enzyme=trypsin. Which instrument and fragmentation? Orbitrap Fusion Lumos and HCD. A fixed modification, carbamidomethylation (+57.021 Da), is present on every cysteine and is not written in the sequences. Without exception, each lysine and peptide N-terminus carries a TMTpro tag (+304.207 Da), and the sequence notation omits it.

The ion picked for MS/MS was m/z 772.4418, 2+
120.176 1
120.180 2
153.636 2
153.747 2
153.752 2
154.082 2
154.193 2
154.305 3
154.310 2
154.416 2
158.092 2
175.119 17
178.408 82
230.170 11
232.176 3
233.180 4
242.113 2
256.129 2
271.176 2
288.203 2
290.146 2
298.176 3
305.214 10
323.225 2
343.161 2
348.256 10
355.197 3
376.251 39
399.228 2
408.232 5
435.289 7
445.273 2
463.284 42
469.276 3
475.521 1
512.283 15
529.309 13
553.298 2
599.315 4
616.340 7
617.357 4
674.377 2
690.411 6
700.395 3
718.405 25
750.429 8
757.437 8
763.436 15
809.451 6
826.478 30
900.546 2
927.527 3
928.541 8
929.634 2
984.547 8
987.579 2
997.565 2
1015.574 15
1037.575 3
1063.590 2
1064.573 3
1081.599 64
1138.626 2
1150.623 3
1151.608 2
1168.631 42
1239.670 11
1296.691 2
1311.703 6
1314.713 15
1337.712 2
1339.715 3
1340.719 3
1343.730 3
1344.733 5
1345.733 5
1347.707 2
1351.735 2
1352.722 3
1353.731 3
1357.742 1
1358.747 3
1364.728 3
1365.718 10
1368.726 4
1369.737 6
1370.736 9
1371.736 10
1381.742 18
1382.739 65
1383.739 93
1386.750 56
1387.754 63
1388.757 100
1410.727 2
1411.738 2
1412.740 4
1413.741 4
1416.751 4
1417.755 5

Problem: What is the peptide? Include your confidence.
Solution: ASPGTPLSPGSLR - 0.99

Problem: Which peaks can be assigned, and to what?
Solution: 1081.599 -> y11; 463.284 -> b2; 1168.631 -> y12; 376.251 -> b1; 826.478 -> y8; 718.405 -> b5; 175.119 -> y1; 763.436 -> precursor-18^2; 512.283 -> y5-17; 1015.574 -> b8; 529.309 -> y5; 348.256 -> a1; 305.214 -> cleaved tag; 928.541 -> b7; 984.547 -> y10; 616.340 -> y6; 435.289 -> a2; 690.411 -> a5; 809.451 -> y8-17; 617.357 -> b4; 599.315 -> y6-17; 1064.573 -> y11-17; 355.197 -> int LSPG; 927.527 -> y9; 298.176 -> int PLS; 1150.623 -> y12-18; 700.395 -> b5-18; 242.113 -> int SPG; 288.203 -> y2; 1063.590 -> y11-18; 987.579 -> a8; 271.176 -> y2-17; 553.298 -> int PGTPLS; 158.092 -> y1-17; 997.565 -> b8-18; 1151.608 -> y12-17; 343.161 -> int SPGT; 445.273 -> b2-18; 256.129 -> int PGT; 900.546 -> a7

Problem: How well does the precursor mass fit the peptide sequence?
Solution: Theoretical m/z = 772.4418, thus error = 0.0 ppm.

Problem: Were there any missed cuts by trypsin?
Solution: The peptide contains none.

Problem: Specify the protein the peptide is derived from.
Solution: Solute carrier organic anion transporter family member 4A1 (SLCO4A1, Q96BD0), residues 33 to 45.

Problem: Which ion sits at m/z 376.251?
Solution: The ion b1 gives the peak at m/z 376.251; it corresponds to the first residue (A), charge 1+.